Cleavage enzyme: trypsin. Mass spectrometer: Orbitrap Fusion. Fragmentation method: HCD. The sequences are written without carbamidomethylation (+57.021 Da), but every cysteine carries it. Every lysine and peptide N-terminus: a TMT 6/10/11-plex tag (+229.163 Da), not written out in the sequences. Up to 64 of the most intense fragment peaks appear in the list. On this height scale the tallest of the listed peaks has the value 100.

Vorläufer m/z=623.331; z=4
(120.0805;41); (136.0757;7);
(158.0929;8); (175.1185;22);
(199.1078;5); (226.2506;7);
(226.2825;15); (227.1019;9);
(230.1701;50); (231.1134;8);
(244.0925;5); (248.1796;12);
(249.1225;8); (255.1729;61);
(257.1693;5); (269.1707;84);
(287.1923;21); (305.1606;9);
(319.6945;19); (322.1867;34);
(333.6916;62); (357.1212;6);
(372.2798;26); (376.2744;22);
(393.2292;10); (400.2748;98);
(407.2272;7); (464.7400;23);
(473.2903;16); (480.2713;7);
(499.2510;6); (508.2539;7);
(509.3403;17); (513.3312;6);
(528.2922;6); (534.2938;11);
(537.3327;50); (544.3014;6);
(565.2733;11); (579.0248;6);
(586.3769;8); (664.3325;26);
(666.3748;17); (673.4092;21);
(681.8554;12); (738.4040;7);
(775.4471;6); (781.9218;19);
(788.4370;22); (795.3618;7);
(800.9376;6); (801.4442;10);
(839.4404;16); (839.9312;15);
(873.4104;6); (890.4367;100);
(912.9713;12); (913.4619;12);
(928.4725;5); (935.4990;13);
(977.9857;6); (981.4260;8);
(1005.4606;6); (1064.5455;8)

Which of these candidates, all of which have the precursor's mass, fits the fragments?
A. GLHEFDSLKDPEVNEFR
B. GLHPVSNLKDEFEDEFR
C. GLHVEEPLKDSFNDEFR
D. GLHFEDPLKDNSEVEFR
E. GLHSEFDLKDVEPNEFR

Choice A (GLHEFDSLKDPEVNEFR). Matches (b and y ions) = 23 for A, 6 for B, 6 for C, 11 for D and 14 for E.

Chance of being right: 99%
What each peak is: y7 (890.4367) | b2 (400.2748) | b3²⁺ (269.1707) | b4²⁺ (333.6916) | intact tag (230.1701) | b3 (537.3327) | Imm-F (120.0805) | y2 (322.1867) | y5 (664.3325) | a2 (372.2798) | b6²⁺ (464.7400) | y1 (175.1185) | internal DSLK (673.4092) | b1 (287.1923) | y11²⁺ (781.9218) | b4 (666.3748) | a3 (509.3403) | internal KD (473.2903) | y12²⁺ (839.4404) | y13²⁺ (912.9713) | y9²⁺ (681.8554) | b10³⁺ (534.2938) | y4 (565.2733) | b10²⁺ 13C (801.4442) | y2-NH3 (305.1606) | internal PE (227.1019) | internal LKD (586.3769) | y1-NH3 (158.0929) | b5²⁺ (407.2272) | b7²⁺ (508.2539) | y10²⁺ (738.4040) | b7-H2O²⁺ (499.2510) | b10²⁺ (800.9376) | y7-NH3 (873.4104) | y8 (1005.4606) | b6 (928.4725) | internal PE-CO (199.1078) | internal NE (244.0925)